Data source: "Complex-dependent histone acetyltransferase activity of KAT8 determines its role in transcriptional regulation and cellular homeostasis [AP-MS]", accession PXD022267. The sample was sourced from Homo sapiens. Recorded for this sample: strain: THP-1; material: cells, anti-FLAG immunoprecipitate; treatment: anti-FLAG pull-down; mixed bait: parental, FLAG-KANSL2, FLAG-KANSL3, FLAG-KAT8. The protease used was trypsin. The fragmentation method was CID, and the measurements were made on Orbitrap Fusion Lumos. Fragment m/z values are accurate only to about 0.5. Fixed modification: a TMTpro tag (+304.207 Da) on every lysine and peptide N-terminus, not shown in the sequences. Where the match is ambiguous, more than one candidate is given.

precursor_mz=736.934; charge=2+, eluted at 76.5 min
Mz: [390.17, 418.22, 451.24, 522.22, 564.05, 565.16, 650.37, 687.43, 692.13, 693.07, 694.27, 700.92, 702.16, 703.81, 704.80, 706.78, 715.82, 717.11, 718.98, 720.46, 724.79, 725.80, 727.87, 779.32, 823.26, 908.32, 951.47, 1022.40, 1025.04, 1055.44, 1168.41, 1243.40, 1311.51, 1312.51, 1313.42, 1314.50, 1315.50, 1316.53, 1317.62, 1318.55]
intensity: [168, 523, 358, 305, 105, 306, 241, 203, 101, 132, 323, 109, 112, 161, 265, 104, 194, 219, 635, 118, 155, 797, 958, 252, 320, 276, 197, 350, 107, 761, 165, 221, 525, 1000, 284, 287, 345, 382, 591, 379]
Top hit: LFEEQAK
Estimated confidence: 0.99
PTMs: only the fixed ones; Share of listed intensity explained: 41%; Bonds covered: 6 of 6; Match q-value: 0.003; From protein: Lysine--tRNA ligase (KARS1, Q15046); Protein's organism: Homo sapiens; Observed mass: 1471.853 Da; Termini: one end was not made by the enzyme; Order not shown by the fragments: none
Matched peaks:
390.17,a1+
418.22,b1+
451.24,y1+
522.22,y2+
565.16,b2+
650.37,y3+
694.27,b3+
727.87,p-H2O++
779.32,y4+
823.26,b4+
908.32,y5+
951.47,b5+
1022.40,b6+
1055.44,y6+